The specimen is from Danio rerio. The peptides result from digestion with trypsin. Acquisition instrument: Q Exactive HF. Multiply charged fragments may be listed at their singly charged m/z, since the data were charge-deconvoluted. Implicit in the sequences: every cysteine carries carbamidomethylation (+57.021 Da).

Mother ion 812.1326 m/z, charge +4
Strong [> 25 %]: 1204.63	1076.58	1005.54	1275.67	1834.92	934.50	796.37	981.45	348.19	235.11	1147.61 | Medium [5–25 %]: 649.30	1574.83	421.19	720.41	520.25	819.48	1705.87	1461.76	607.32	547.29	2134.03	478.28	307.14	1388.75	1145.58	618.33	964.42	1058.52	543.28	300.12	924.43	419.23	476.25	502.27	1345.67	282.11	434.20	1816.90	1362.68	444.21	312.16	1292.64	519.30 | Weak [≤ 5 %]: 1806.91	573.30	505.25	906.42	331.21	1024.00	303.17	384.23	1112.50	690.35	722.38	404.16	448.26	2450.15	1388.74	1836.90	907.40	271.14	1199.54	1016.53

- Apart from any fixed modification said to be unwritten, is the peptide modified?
  No, there is none to report.

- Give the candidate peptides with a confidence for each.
  DTINVFPHISHTVIMEPDSMGQFEVNCK
Estimated probability: 0.99

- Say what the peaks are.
  282.11 [internal PDS-H2O], 300.12 [internal PDS], 307.14 [y2], 312.16 [b3-H2O], 404.16 [y3-NH3], 421.19 [y3], 444.21 [b4], 520.25 [y4], 543.28 [b5], 649.30 [y5], 690.35 [b6], 722.38 [b13-H2O++], 796.37 [y6], 906.42 [y7-H2O], 907.40 [y7-NH3], 924.43 [y7], 964.42 [y8-NH3], 981.45 [y8], 1024.00 [b18++], 1058.52 [b19-H2O++], 1112.50 [y9], 1362.68 [b12], 1461.76 [b13], 1574.83 [b14], 1705.87 [b15], 1806.91 [a16], 1816.90 [b16-H2O], 1834.92 [b16], 2134.03 [b19], 2450.15 [b22]

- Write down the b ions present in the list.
  b4, b5, b6, b12, b13, b14, b15, b16, b18, b19 and b22.

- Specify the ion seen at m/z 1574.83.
  The ion b14 accounts for m/z 1574.83: the first 14 residues (DTINVFPHISHTVI), charge 1+.